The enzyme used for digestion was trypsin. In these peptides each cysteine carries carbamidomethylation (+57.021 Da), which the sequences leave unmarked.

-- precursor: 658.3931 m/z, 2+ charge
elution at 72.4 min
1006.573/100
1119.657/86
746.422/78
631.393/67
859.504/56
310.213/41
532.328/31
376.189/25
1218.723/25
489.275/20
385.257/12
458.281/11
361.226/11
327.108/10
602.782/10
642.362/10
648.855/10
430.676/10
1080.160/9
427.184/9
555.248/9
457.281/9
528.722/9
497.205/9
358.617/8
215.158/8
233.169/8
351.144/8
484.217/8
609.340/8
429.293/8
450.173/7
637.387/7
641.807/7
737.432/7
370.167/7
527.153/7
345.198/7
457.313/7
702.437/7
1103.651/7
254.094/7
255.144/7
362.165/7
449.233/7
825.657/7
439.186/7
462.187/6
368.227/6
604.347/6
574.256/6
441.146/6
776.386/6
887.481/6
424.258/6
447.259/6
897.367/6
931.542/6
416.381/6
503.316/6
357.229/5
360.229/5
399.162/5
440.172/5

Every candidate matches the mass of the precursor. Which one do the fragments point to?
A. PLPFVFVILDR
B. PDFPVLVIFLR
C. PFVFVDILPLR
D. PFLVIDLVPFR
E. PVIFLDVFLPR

E fits best.

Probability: 99%
Peak labels: y3 at 385.257; y4 at 532.328; y5 at 631.393; y6 at 746.422; y7 at 859.504; y8 at 1006.573; y9 at 1119.657; y10 at 1218.723; b3 at 310.213; b4 at 457.281; y2-17 at 255.144; y3-17 at 368.227; int. VIF at 360.229; int. FLD at 376.189; int. IFLD at 489.275